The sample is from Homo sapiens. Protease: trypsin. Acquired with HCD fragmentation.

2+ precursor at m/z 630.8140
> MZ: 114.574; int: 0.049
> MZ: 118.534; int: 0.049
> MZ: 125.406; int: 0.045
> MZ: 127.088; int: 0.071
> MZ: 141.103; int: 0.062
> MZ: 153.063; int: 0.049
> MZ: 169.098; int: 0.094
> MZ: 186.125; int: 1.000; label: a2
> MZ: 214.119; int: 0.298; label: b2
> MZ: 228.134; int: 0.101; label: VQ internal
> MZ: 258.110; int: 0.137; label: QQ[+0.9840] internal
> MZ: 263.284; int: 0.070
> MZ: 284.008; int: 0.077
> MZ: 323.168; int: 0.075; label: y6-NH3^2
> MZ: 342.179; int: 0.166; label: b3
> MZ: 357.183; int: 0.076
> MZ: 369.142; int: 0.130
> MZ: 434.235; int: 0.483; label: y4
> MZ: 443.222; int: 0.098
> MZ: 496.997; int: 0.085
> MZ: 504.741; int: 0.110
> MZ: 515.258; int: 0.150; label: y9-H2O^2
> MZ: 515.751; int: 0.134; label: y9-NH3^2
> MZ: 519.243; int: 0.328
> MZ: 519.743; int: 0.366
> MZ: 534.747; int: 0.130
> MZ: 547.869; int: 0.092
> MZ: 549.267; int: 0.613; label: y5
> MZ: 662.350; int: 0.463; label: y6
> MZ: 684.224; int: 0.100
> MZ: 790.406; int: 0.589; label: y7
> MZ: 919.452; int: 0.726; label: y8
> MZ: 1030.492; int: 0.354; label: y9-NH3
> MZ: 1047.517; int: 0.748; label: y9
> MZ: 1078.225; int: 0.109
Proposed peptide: NVQQ[+0.9840]QLDATSR, probability 0.98
Protein match: TIMELESS-interacting protein (TIPIN, Q9BVW5) | Location: 285-295 | Measured neutral mass: 1259.613 Da | Residues whose order the peaks leave open: N1-V2, A8-R11